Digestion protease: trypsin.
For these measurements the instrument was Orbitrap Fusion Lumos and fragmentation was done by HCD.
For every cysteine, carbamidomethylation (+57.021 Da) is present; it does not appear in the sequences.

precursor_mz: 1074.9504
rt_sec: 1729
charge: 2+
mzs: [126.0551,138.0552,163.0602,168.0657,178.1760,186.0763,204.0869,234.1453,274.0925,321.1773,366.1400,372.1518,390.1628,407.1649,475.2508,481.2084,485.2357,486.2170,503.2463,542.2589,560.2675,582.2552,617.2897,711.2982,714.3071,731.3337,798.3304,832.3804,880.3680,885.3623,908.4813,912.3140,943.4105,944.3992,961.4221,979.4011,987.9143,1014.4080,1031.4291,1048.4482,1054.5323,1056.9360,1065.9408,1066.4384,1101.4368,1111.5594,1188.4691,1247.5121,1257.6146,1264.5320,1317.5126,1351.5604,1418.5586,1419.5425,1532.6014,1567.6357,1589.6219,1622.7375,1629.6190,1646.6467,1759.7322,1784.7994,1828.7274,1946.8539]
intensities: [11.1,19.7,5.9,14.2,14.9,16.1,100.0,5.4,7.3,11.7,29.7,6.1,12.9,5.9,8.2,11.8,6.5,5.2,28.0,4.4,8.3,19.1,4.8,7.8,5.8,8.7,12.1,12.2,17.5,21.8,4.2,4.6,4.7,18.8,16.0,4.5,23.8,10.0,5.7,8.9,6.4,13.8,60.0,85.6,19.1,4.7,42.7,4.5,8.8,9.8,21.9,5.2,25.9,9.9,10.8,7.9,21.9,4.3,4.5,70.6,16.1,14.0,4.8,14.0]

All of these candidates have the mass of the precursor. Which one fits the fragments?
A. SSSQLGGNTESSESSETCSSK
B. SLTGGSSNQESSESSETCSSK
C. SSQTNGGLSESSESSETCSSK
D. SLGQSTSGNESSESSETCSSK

Selected: A, SSSQLGGNTESSESSETCSSK. The counts of b and y ions that match are 32 for A, 21 for B, 20 for C and 19 for D.

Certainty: 0.99
Identified fragments:
- 234.1453: y(2) +SK
- 321.1773: y(3) +S
- 481.2084: y(4) +C
- 582.2552: y(5) +T
- 711.2982: y(6) +E
- 798.3304: y(7) +S
- 885.3623: y(8) +S
- 1014.4080: y(9) +E
- 1101.4368: y(10) +S
- 1188.4691: y(11) +S
- 1317.5126: y(12) +E
- 1418.5586: y(13) +T
- 1532.6014: y(14) +N
- 1589.6219: y(15) +G
- 1646.6467: y(16) +G
- 1759.7322: y(17) +L
- 880.3680: y(17)++
- 944.3992: y(18)++ +Q
- 987.9143: y(19)++ +S
- 1031.4291: y(20)++ +S
- 390.1628: b(4)
- 503.2463: b(5) +L
- 560.2675: b(6) +G
- 617.2897: b(7) +G
- 731.3337: b(8) +N
- 832.3804: b(9) +T
- 961.4221: b(10) +E
- 1048.4482: b(11) +S
- 1264.5320: b(13) +SE
- 1351.5604: b(14) +S
- 1567.6357: b(16) +SE
- 1828.7274: b(18) +TC
- 1629.6190: y(16)-NH3
- 979.4011: y(19)-NH3++
- 372.1518: b(4)-H2O
- 485.2357: b(5)-H2O
- 486.2170: b(5)-NH3
- 542.2589: b(6)-H2O
- 714.3071: b(8)-NH3
- 943.4105: b(10)-H2O
- 1247.5121: b(13)-NH3
- 475.2508: a(5)
- 1065.9408: precursor-H2O++
- 1066.4384: precursor-NH3++